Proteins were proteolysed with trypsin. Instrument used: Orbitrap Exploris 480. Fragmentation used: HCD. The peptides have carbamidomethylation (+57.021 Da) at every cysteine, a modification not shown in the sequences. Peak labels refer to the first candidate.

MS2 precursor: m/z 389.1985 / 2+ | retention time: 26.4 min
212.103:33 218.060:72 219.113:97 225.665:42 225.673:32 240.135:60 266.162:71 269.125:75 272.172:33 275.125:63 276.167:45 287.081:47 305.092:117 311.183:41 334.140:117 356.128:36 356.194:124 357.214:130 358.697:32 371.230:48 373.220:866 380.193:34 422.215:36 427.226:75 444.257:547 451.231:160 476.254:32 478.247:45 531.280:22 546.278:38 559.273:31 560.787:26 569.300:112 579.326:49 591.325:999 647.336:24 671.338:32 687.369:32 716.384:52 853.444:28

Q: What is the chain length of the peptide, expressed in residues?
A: The peptide is 7 residues long.

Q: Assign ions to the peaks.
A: 276.167 = y2 +TR; 373.220 = y3 +P; 444.257 = y4 +A; 591.325 = y5 +F; 334.140 = b3 +GEF; 356.194 = y3-NH3; 427.226 = y4-NH3; 380.193 = precursor-H2O 2+; 219.113 = internal-FA

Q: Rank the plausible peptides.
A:
1. GEFAPTR: 0.95

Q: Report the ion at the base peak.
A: The peak at m/z 591.325 belongs to y5, i.e. the last 5 residues (FAPTR), charge 1+.

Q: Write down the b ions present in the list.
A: b3.

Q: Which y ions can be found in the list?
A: y2, y3, y4 and y5.

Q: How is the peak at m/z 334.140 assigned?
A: It is b3 at m/z 334.140: the first 3 residues (GEF), charge 1+.